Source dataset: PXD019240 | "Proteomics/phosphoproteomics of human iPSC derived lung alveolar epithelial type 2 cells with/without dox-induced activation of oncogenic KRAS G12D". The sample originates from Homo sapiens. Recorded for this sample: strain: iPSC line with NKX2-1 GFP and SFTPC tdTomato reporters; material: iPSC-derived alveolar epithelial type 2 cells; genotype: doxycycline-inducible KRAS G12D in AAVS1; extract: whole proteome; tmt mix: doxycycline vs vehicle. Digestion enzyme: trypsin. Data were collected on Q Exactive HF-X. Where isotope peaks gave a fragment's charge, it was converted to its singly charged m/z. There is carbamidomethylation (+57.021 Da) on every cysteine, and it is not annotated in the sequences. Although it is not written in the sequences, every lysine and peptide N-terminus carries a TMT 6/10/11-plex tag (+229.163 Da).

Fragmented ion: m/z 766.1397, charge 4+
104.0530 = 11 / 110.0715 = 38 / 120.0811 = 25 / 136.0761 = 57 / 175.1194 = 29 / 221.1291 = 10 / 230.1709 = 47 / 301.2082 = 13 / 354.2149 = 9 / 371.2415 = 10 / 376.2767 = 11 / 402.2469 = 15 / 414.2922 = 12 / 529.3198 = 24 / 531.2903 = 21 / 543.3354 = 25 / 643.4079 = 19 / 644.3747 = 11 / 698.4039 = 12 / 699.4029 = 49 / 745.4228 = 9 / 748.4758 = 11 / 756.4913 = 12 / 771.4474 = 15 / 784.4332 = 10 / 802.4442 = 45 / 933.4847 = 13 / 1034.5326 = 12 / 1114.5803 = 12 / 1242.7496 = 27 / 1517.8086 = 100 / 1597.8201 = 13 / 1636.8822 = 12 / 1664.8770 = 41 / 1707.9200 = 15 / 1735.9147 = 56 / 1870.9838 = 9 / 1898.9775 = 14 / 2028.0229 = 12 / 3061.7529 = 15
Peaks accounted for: 175.1194 is y1, 402.2469 is y3, 531.2903 is y4, 644.3747 is y5, 745.4228 is y6, 802.4442 is y7, 933.4847 is y8, 1034.5326 is y9, 301.2082 is b1, 414.2922 is b2, 543.3354 is b3, 771.4474 is b5, 1242.7496 is b7, 1517.8086 is b9, 1664.8770 is b10, 1735.9147 is b11, 1898.9775 is b12, 2028.0229 is b13, 784.4332 is y7-H2O, 1636.8822 is a10, 1707.9200 is a11, 1870.9838 is a12, 104.0530 is imm M, 120.0811 is imm F, 136.0761 is imm Y, 230.1709 is cleaved tag
Sequence: AIEIDNKCDFAYETMGTIEVQR [99%]
Elemental formula: C127[13C]8H215N31[15N]2O43S2
Precursor mass error: -0.2 ppm
Explained intensity: 73%
Bonds covered: 17 of 21
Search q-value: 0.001
Source protein: Mitochondrial import receptor subunit TOM70 (TOMM70, O94826)
Position in protein: 537-558
Neutral mass: 3060.530 Da